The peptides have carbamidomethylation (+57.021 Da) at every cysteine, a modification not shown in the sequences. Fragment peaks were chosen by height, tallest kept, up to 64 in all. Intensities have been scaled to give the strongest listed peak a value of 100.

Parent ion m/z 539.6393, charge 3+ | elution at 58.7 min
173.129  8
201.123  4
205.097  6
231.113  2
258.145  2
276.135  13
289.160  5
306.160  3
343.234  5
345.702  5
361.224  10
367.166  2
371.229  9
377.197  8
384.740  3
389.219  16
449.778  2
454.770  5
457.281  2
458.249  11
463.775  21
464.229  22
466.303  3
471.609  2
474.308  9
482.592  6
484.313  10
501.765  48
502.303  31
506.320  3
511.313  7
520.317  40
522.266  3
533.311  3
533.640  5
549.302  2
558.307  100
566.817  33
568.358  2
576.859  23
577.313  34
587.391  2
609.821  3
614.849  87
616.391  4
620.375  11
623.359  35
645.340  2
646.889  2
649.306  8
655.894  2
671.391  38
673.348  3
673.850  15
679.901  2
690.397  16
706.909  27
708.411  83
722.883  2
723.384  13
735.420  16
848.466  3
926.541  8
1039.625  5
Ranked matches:
- FGALLLSPADTDKLR, probability 0.99
Mods: none
Molecular formula: C73H121N19O22
Calculated monoisotopic mass: 1615.8934 Da
Mass error: +1.7 ppm
Intensity explained: 47%
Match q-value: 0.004
Residues whose order the peaks leave open: P8-R15
Assignments:
173.129  8 = internal-LS-CO
201.123  4 = internal-LS
205.097  6 = b2
231.113  2 = n/a
258.145  2 = n/a
276.135  13 = b3
289.160  5 = n/a
306.160  3 = n/a
343.234  5 = n/a
345.702  5 = n/a
361.224  10 = a4
367.166  2 = n/a
371.229  9 = n/a
377.197  8 = n/a
384.740  3 = n/a
389.219  16 = b4
449.778  2 = n/a
454.770  5 = n/a
457.281  2 = n/a
458.249  11 = y8^2+
463.775  21 = n/a
464.229  22 = n/a
466.303  3 = n/a
471.609  2 = y13^3+
474.308  9 = a5
482.592  6 = n/a
484.313  10 = n/a
501.765  48 = y9^2+
502.303  31 = b5
506.320  3 = n/a
511.313  7 = n/a
520.317  40 = n/a
522.266  3 = n/a
533.311  3 = n/a
533.640  5 = prec-H2O^3+
549.302  2 = y10-H2O^2+
558.307  100 = y10^2+
566.817  33 = n/a
568.358  2 = n/a
576.859  23 = n/a
577.313  34 = n/a
587.391  2 = n/a
609.821  3 = n/a
614.849  87 = y11^2+
616.391  4 = n/a
620.375  11 = n/a
623.359  35 = n/a
645.340  2 = n/a
646.889  2 = n/a
649.306  8 = n/a
655.894  2 = n/a
671.391  38 = y12^2+
673.348  3 = n/a
673.850  15 = n/a
679.901  2 = n/a
690.397  16 = n/a
706.909  27 = y13^2+
708.411  83 = n/a
722.883  2 = n/a
723.384  13 = n/a
735.420  16 = y14^2+
848.466  3 = n/a
926.541  8 = n/a
1039.625  5 = n/a

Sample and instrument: The sample comes from Salmonella enterica subsp. enterica serovar Typhimurium str. LT2. Experimental condition: strain: LT2; treatment: DSSO cross-linker. Proteins were cut into peptides with trypsin. Mass spectrometer: Orbitrap Fusion Lumos. Fragmentation method: CID.